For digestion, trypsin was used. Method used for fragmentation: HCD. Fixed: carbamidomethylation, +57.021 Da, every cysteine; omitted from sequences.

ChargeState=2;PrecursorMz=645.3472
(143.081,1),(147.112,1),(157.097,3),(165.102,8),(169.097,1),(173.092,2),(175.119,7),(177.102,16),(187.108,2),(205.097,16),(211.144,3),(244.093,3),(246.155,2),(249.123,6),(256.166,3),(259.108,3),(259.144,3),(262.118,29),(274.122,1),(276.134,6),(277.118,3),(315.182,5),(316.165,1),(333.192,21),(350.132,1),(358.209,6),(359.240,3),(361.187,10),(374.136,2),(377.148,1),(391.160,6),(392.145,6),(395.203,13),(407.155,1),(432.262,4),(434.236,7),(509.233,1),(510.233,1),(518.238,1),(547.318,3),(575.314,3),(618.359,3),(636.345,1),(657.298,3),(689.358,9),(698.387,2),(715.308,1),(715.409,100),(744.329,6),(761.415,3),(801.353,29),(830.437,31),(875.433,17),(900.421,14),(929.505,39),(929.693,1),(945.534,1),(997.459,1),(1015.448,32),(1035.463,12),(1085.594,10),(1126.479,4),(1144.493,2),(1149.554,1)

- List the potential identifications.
  GFGVVDPAISTAR
Probability correct: 0.99

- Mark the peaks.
  - int(GV), 157.097
- int(PA), 169.097
- int(TA), 173.092
- y1, 175.119
- a2, 177.102
- b2, 205.097
- y2, 246.155
- int(GVV), 256.166
- b3, 262.118
- a4, 333.192
- y7²⁺, 358.209
- b4, 361.187
- y4, 434.236
- y5, 547.318
- y6, 618.359
- p-H2O²⁺, 636.345
- y7-NH3, 698.387
- y7, 715.409
- y8, 830.437
- y9, 929.505
- y11, 1085.594
Probably co-isolated: FQDVGSFDYGR [z=2] - b2 276.134, b3 391.160, y3 395.203, y4 510.233, y5 657.298, y6 744.329, y7 801.353, y8 900.421, y9 1015.448